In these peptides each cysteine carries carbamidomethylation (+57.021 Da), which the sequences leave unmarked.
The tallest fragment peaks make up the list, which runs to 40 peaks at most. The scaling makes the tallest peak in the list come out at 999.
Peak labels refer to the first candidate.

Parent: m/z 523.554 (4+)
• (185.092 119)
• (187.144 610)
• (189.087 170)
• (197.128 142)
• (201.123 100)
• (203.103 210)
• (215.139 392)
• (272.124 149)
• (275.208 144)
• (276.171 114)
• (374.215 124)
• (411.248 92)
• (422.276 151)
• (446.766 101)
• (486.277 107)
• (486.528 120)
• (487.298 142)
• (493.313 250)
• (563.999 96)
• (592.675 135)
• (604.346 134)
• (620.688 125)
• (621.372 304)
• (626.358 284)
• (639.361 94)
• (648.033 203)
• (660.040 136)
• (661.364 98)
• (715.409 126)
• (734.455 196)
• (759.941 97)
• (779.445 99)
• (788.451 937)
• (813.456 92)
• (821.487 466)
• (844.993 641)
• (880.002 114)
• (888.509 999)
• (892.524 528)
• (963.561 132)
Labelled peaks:
internal TT-H2O: 185.092
a2: 187.144
internal TS: 189.087
b2-H2O: 197.128
internal SL: 201.123
internal TT: 203.103
b2: 215.139
y2: 275.208
internal FK: 276.171
y7++: 411.248
y3: 422.276
y8++: 446.766
y4: 493.313
y17+++: 592.675
y5-NH3: 604.346
y5: 621.372
y18+++: 626.358
y19+++: 660.040
y6: 734.455
y14++: 759.941
y15-H2O++: 779.445
y15++: 788.451
y7: 821.487
y16++: 844.993
y17-NH3++: 880.002
y17++: 888.509
y8: 892.524
y9: 963.561
Peptide matches:
- ITTSLGLRGQTAASLQAFKK | 0.99
Mods: none; Elemental formula: C92H159N27O28; Theoretical neutral mass: 2090.1848 Da; Backbone bonds with an ion: 14 of 19; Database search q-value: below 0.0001; Neutral mass: 2090.187 Da; Order not fixed by the main ion series: L7-T11

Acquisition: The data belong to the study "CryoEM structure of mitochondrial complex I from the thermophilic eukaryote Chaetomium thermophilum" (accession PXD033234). This one is from Thermochaetoides thermophila. Proteins were proteolysed with trypsin. How were the spectra acquired? On Orbitrap Fusion Lumos, using HCD.